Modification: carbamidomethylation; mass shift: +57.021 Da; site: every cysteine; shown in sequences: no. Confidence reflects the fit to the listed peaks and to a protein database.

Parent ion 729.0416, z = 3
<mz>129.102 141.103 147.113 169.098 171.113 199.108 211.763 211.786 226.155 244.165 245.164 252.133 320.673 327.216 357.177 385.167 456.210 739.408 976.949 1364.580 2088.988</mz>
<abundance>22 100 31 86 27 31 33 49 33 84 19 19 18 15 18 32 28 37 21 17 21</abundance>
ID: APTGEPGGQRPAAQQPAAQQPK
ID confidence: 0.60
Runners-up: none
Precursor neutral mass: 2184.103 Da
Identified fragments: y1-H2O = 129.102; a2 = 141.103; y1 = 147.113; b2 = 169.098; int(PT-CO) = 171.113; int(PT) = 199.108; y2-H2O = 226.155; y2 = 244.165; b3-H2O = 252.133; b5 = 456.210; y7 = 739.408

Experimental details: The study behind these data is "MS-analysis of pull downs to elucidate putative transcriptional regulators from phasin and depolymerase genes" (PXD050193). The material is from Cupriavidus necator H16. Sample details: strain: Re2058/pCB113 (derived from H16); material: promoter pull-down eluate from crude protein extract; medium: mineral salts medium with canola oil and urea; treatment: promoter DNA pull-down. Enzymatic digestion was performed using trypsin. These spectra were measured on Q Exactive HF. Processing: isotope clusters collapsed and converted to charge 1; other peaks left as measured.